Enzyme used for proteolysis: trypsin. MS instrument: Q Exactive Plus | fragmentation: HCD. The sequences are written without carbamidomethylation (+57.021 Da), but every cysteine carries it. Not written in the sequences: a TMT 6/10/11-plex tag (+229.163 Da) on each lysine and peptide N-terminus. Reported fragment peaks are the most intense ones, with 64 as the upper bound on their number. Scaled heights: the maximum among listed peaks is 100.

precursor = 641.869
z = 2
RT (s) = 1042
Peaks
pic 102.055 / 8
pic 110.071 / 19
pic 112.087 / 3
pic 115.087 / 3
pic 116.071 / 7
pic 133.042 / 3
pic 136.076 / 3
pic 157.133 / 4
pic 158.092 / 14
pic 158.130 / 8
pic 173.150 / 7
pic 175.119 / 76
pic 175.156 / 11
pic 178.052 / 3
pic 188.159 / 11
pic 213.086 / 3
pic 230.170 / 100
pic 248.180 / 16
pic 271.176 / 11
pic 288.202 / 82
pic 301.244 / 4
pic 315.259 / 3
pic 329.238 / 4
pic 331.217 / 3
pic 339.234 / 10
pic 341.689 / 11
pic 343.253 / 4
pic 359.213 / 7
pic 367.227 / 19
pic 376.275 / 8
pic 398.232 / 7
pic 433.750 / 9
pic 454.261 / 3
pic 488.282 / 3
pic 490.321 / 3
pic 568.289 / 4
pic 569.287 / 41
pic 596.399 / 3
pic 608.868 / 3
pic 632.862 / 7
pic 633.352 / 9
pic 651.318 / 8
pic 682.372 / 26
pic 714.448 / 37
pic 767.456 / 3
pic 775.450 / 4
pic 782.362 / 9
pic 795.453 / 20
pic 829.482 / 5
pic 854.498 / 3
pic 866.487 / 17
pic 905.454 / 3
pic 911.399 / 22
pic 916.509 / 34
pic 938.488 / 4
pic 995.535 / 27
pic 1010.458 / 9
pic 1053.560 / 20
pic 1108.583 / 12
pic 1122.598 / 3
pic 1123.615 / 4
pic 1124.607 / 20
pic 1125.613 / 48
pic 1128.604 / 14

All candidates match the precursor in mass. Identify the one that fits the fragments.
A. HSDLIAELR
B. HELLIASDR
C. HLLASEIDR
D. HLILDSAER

Chosen: A (HSDLIAELR).

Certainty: confident, 99%
What each peak is: 175.119 y1, 288.202 y2, 488.282 y4, 714.448 y6, 829.482 y7, 916.509 y8, 367.227 b1, 454.261 b2, 569.287 b3, 682.372 b4, 341.689 b4++, 795.453 b5, 398.232 b5++, 866.487 b6, 433.750 b6++, 995.535 b7, 158.092 y1-NH3, 271.176 y2-NH3, 339.234 a1, 767.456 a5, 632.862 precursor-H2O++, 633.352 precursor-NH3++, 102.055 imm E, 110.071 imm H, 112.087 imm R-NH3, 230.170 intact tag